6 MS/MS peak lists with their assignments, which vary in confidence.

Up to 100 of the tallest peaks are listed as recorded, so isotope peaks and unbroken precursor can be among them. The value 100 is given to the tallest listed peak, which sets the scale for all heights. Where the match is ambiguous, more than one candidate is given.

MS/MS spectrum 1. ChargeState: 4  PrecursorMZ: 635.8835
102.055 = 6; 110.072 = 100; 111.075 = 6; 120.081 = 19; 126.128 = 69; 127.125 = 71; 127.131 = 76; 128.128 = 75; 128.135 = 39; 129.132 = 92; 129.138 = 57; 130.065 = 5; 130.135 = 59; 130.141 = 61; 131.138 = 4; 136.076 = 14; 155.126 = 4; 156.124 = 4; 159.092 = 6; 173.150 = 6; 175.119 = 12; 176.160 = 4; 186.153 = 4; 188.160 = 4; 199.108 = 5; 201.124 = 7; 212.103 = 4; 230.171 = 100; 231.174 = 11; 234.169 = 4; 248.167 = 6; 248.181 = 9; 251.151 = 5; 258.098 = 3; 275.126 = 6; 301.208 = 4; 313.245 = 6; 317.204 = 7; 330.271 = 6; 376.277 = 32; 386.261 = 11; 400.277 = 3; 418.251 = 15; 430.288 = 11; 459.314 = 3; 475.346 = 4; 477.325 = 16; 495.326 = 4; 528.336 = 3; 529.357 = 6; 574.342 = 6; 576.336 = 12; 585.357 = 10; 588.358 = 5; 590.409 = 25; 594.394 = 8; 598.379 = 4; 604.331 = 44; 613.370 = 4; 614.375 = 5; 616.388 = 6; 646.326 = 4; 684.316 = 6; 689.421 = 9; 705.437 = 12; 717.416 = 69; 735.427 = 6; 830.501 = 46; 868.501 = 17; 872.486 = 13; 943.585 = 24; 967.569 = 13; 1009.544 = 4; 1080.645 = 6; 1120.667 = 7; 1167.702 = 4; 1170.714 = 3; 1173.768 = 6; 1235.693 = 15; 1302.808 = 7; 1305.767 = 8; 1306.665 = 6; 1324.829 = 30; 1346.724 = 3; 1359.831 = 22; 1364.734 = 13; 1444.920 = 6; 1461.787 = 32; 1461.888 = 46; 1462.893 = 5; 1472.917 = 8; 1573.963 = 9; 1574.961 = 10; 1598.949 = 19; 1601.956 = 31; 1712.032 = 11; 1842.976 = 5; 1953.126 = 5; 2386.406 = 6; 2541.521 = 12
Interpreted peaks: y1 = 376.277 | y5^2+ = 495.326 | y7^2+ = 588.358 | y18^2+ = 1120.667 | b1 = 301.208 | b4 = 598.379 | intact tag = 230.171 | reporter = 126.128 | reporter = 127.125 | reporter = 127.131 | reporter = 128.128 | reporter = 128.135 | reporter = 129.132 | reporter = 129.138 | reporter = 130.135 | reporter = 130.141 | reporter = 131.138 | intact tag isotope = 231.174
ID: (+229.16)-APSLLTRSPVGGDAAGQK(+229.16)K(+229.16) (0.50)
Measured neutral mass: 2539.505 Da

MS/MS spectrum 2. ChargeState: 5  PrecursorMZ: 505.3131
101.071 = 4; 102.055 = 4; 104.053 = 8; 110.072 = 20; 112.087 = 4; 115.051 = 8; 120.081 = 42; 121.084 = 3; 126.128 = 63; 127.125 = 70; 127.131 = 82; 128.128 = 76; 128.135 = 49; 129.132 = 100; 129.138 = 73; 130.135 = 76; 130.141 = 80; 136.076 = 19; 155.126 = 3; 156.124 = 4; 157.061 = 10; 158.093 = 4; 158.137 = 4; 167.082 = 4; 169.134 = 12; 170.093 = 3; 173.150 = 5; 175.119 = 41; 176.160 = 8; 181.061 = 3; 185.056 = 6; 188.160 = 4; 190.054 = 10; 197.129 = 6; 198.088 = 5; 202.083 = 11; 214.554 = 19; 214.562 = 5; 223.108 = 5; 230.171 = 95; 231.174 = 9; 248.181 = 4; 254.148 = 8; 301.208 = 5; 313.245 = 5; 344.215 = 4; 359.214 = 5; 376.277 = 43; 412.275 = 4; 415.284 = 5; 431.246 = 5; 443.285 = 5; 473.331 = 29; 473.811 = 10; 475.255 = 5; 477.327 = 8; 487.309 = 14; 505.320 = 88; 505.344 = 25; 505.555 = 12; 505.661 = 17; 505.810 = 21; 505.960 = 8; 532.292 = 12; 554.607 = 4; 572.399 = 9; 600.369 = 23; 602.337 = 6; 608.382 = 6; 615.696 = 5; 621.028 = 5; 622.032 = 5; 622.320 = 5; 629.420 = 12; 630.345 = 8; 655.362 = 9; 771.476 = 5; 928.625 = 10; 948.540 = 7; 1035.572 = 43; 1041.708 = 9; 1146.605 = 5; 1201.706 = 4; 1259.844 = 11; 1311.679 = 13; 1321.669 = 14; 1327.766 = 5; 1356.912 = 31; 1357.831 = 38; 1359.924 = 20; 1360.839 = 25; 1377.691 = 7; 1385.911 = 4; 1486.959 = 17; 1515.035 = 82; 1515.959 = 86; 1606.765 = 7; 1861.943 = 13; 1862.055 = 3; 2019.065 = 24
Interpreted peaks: no ion series assigned
ID: no peptide assigned
Measured neutral mass: 2521.529 Da

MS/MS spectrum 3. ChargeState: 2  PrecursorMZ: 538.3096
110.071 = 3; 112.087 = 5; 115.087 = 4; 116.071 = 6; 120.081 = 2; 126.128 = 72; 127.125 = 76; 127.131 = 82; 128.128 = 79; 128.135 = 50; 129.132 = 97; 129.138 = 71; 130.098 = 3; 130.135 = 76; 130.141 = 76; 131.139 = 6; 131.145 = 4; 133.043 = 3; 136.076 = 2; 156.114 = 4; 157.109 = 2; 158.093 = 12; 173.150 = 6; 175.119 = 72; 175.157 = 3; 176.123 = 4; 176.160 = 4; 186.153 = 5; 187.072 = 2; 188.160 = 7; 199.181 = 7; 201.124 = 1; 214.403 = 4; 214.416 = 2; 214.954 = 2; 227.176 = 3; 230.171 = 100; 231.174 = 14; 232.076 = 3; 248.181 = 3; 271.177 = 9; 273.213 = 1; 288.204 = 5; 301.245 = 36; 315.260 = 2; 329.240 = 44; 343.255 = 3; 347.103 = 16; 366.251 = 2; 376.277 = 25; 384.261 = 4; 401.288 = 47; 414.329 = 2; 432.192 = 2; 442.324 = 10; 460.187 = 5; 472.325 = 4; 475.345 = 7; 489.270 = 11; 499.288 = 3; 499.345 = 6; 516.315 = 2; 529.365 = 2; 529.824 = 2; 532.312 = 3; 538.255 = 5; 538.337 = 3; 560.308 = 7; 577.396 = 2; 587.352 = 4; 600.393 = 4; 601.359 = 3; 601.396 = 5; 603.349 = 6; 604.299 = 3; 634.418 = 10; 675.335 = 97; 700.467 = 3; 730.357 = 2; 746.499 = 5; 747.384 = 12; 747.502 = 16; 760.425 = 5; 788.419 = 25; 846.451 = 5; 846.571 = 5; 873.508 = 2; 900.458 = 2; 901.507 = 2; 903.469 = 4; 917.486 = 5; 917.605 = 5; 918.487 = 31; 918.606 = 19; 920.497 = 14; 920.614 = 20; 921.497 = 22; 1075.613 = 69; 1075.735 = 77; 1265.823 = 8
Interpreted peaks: y1 = 175.119 | y2 = 288.204 | y3 = 401.288 | y4 = 516.315 | y5 = 587.352 | y6 = 747.384 | b1 = 329.240 | b2 = 489.270 | b3 = 560.308 | b4 = 675.335 | b5 = 788.419 | b6 = 901.507 | y1-H2O = 157.109 | y1-NH3 = 158.093 | y2-NH3 = 271.177 | y3-NH3 = 384.261 | y4-NH3 = 499.288 | y6-NH3 = 730.357 | a1 = 301.245 | a3 = 532.312 | a5 = 760.425 | a6 = 873.508 | p = 1075.613 | int C(+57.02)AD = 347.103 | int C(+57.02)ADL = 460.187 | Imm-R-NH3 = 112.087 | Imm-C(cam) = 133.043 | intact tag = 230.171 | reporter = 126.128 | reporter = 127.125 | reporter = 127.131 | reporter = 128.128 | reporter = 128.135 | reporter = 129.132 | reporter = 129.138 | reporter = 130.135 | reporter = 130.141 | reporter = 131.139 | reporter = 131.145 | y1 isotope = 176.123 | intact tag isotope = 231.174
ID: (+229.16)-VC(+57.02)ADLIR (0.90)
Molecular formula: C43[13C]4H83N12[15N]O13S | Measured neutral mass: 1074.605 Da

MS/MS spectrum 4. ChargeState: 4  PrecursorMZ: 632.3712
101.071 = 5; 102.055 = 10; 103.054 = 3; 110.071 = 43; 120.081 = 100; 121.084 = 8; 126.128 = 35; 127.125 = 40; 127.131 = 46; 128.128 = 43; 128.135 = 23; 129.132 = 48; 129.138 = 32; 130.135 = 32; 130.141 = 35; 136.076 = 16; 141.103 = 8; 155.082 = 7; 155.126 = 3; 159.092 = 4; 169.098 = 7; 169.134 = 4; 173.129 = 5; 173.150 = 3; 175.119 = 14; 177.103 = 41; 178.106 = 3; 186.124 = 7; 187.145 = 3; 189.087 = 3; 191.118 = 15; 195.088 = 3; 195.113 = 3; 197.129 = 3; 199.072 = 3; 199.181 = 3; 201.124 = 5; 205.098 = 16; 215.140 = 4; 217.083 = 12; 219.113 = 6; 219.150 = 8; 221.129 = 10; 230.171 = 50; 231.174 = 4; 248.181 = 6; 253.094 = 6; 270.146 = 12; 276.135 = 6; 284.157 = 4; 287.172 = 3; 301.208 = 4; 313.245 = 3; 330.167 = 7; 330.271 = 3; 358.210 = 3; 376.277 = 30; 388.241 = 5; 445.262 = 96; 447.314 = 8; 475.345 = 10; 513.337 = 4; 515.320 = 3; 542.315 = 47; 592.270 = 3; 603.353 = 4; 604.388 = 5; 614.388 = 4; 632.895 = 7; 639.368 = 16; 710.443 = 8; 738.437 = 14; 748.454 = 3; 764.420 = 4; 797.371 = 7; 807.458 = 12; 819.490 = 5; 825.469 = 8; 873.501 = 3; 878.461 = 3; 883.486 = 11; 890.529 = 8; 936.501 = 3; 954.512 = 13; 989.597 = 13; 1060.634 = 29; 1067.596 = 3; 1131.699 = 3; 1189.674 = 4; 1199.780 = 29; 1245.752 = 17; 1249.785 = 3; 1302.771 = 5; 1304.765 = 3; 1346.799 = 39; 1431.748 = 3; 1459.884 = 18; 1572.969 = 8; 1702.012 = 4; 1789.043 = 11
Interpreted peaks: no ion series assigned
ID: no reliable match
Measured neutral mass: 2525.456 Da

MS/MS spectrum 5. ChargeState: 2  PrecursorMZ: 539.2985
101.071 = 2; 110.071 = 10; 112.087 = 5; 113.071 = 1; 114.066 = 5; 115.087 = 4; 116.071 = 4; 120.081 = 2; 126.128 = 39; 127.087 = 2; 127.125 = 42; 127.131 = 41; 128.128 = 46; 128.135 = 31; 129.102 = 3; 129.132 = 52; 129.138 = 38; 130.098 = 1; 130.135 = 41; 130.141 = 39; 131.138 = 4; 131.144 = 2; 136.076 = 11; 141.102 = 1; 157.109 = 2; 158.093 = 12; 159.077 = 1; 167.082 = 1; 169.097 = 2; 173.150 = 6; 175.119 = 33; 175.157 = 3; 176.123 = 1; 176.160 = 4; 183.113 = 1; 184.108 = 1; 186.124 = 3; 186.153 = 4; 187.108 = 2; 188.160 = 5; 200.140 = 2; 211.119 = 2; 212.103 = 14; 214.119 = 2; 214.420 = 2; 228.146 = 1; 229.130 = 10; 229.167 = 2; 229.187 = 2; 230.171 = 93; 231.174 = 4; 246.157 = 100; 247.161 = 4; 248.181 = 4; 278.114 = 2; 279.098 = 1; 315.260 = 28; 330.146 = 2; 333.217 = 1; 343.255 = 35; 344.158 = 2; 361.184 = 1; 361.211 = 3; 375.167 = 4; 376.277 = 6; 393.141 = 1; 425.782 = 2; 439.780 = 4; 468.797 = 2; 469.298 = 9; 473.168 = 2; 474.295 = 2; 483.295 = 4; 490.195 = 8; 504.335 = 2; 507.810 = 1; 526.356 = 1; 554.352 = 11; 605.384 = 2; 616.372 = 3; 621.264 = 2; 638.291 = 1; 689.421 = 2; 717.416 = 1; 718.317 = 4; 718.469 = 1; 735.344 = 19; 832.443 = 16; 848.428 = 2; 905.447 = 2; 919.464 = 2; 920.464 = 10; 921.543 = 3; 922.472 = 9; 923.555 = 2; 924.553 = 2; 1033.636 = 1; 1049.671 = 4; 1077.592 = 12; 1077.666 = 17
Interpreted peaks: y1 = 175.119 | y2 = 246.157 | y3 = 361.184 | y5 = 638.291 | y6 = 735.344 | b1 = 343.255 | b3 = 554.352 | b4 = 717.416 | b5 = 832.443 | y1-H2O = 157.109 | y1-NH3 = 158.093 | y2-H2O = 228.146 | y2-NH3 = 229.130 | y3-NH3 = 344.158 | y5-NH3 = 621.264 | y6-NH3 = 718.317 | a1 = 315.260 | a3 = 526.356 | a4 = 689.421 | p = 1077.592 | int PN-CO = 184.108 | int PN = 212.103 | int NY = 278.114 | int YD = 279.098 | int PNY = 375.167 | int NYD = 393.141 | int PNYD = 490.195 | Imm-R-NH3 = 112.087 | Imm-Y = 136.076 | intact tag = 230.171 | reporter = 126.128 | reporter = 127.125 | reporter = 127.131 | reporter = 128.128 | reporter = 128.135 | reporter = 129.132 | reporter = 129.138 | reporter = 130.135 | reporter = 130.141 | reporter = 131.138 | reporter = 131.144 | y1 isotope = 176.123 | intact tag isotope = 231.174 | y2 isotope = 247.161
ID: (+229.16)-LPNYDAR (0.85)
Molecular formula: C45[13C]4H77N12[15N]O14 | Measured neutral mass: 1076.582 Da

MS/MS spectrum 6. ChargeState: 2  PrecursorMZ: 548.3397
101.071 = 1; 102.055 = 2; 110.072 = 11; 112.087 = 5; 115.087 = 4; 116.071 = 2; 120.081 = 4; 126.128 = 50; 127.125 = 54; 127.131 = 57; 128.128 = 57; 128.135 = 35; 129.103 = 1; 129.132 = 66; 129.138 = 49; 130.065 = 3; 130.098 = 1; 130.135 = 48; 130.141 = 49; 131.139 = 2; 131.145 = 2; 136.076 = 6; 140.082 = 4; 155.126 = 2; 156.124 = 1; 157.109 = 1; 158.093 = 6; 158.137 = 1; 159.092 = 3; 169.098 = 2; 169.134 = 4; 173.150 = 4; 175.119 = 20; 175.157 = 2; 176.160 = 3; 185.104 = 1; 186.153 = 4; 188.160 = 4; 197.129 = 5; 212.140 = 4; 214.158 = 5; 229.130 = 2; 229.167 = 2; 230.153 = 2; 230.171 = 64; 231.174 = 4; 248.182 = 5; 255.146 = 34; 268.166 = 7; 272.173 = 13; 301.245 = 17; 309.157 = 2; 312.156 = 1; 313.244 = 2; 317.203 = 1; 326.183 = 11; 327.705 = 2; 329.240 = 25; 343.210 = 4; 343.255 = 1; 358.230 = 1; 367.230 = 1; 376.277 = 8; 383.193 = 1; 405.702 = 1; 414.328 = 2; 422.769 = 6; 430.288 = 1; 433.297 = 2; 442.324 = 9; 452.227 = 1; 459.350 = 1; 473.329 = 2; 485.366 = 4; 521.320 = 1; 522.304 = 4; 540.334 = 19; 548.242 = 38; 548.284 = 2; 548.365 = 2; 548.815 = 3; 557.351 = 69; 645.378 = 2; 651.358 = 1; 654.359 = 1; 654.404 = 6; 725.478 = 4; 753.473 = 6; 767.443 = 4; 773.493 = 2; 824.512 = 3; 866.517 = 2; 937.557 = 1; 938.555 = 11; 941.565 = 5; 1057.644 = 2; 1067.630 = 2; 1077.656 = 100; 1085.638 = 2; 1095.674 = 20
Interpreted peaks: y1 = 175.119 | y2 = 272.173 | y3 = 343.210 | y6 = 654.359 | y7 = 767.443 | b1 = 329.240 | b2 = 442.324 | b3 = 557.351 | b4 = 654.404 | b5 = 753.473 | b6 = 824.512 | y1-H2O = 157.109 | y1-NH3 = 158.093 | y2-NH3 = 255.146 | y3-NH3 = 326.183 | y5-NH3 = 522.304 | a1 = 301.245 | a2 = 414.328 | a5 = 725.478 | p = 1095.674 | int PVA = 268.166 | int DPV = 312.156 | int DPVA = 383.193 | Imm-R-NH3 = 112.087 | intact tag = 230.171 | reporter = 126.128 | reporter = 127.125 | reporter = 127.131 | reporter = 128.128 | reporter = 128.135 | reporter = 129.132 | reporter = 129.138 | reporter = 130.135 | reporter = 130.141 | reporter = 131.139 | reporter = 131.145 | intact tag isotope = 231.174
ID: (+229.16)-VIDPVAPR (0.90)
Molecular formula: C47[13C]4H87N12[15N]O13 | Measured neutral mass: 1094.665 Da

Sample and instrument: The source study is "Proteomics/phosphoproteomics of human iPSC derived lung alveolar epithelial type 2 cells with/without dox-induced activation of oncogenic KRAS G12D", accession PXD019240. organism=Homo sapiens. Proteins were cut into peptides with trypsin. The mass spectrometer used for acquisition was Q Exactive HF-X. Fragment m/z values are singly charged equivalents where a charge could be assigned, and as recorded otherwise.